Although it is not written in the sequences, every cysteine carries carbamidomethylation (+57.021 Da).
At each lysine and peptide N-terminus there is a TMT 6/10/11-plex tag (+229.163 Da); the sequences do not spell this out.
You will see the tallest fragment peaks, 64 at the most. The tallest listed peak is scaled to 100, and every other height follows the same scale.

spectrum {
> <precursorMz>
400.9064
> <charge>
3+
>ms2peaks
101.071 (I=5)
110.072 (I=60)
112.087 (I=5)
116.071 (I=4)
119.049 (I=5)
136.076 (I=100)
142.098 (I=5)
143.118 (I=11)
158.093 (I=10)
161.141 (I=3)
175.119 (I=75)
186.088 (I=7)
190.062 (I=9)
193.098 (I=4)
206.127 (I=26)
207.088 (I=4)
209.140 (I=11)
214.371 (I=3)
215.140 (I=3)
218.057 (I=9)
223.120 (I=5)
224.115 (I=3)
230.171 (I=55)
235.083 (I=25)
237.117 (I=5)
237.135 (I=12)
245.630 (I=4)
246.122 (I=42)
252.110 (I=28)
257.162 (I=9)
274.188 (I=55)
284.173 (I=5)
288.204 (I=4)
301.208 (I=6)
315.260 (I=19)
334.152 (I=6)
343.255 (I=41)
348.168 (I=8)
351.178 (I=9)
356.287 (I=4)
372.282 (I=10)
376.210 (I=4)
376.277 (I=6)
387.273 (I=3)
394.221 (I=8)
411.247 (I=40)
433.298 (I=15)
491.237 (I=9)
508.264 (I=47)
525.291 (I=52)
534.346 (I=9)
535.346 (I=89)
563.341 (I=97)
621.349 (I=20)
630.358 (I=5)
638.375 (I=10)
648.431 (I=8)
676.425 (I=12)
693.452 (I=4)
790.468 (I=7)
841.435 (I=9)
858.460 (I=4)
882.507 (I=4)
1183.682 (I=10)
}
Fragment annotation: y1 at 175.119, y2 at 274.188, y3 at 411.247, y3^2 at 206.127, y4 at 525.291, y5 at 638.375, y7 at 858.460, b1 at 343.255, b3 at 563.341, b4 at 676.425, b5 at 790.468, y1-NH3 at 158.093, y2-NH3 at 257.162, y3-NH3 at 394.221, y4-NH3 at 508.264, y5-NH3 at 621.349, y7-NH3 at 841.435, a1 at 315.260, a2 at 372.282, a3 at 535.346, a4 at 648.431, int(HV-CO) at 209.140, int(NH-CO) at 224.115, int(HV) at 237.135, int(NH) at 252.110, int(NHV) at 351.178, H immonium at 110.072, R-NH3 immonium at 112.087, Y immonium at 136.076, cleaved tag at 230.171
Interpretation: LGYLNHVR
Probability: 0.99
Modifications: only the fixed ones
Intensity explained: 78%
Cleavages seen: 6 of 7
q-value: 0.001
Source protein: CDK-activating kinase assembly factor MAT1 (MNAT1, P51948)
Taxon: Homo sapiens
Stretches of unproven order: G2-Y3

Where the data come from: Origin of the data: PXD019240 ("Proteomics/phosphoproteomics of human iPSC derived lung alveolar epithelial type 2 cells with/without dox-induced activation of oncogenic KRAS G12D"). Organism(s): Homo sapiens. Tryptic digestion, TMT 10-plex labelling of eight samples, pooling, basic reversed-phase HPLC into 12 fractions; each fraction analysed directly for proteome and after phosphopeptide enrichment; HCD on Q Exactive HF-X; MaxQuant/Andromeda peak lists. Conditions of this sample: strain: iPSC line with NKX2-1 GFP and SFTPC tdTomato reporters; material: iPSC-derived alveolar epithelial type 2 cells; genotype: doxycycline-inducible KRAS G12D in AAVS1; extract: whole proteome; tmt mix: doxycycline vs vehicle. The digestion used trypsin. Instrument = Q Exactive HF-X. Multiply charged fragments may be listed at their singly charged m/z, since the data were charge-deconvoluted.